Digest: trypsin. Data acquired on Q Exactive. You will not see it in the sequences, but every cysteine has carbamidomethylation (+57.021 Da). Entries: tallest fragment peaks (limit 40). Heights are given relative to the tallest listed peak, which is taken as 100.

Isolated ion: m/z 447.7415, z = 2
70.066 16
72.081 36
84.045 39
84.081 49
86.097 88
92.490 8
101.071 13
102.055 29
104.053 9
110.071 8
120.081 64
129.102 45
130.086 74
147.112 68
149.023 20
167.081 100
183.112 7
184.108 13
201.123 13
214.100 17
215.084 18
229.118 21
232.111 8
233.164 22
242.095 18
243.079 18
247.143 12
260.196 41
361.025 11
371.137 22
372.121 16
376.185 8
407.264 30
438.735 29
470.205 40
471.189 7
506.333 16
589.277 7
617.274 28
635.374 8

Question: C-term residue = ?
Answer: Residue: lysine (K).

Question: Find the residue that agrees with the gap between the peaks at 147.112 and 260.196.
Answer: It works out to 113.084, which fits leucine or isoleucine (L/I) (residue mass 113.084).

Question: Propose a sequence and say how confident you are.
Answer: QMEVFIK
Assignment confidence: secure

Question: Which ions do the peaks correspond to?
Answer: 72.081: Imm-V; 84.045: Imm-E-H2O; 84.081: Imm-K-NH3; 86.097: Imm-L/I; 101.071: a1; 102.055: Imm-E; 104.053: Imm-M; 120.081: Imm-F; 129.102: y1-H2O; 130.086: y1-NH3; 147.112: y1; 201.123: internal-EV-CO; 229.118: internal-EV; 232.111: a2; 242.095: b2-H2O; 243.079: b2-NH3; 247.143: internal-VF; 260.196: y2; 371.137: b3-H2O; 372.121: b3-NH3; 376.185: internal-EVF; 407.264: y3; 438.735: precursor-H2O^2+; 470.205: b4-H2O; 471.189: b4-NH3; 506.333: y4; 617.274: b5-H2O; 635.374: y5

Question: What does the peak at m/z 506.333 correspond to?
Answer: m/z 506.333: y4, the last 4 residues (VFIK), charge 1+.

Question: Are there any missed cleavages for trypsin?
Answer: There are none.

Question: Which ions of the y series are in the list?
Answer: y1, y2, y3, y4 and y5.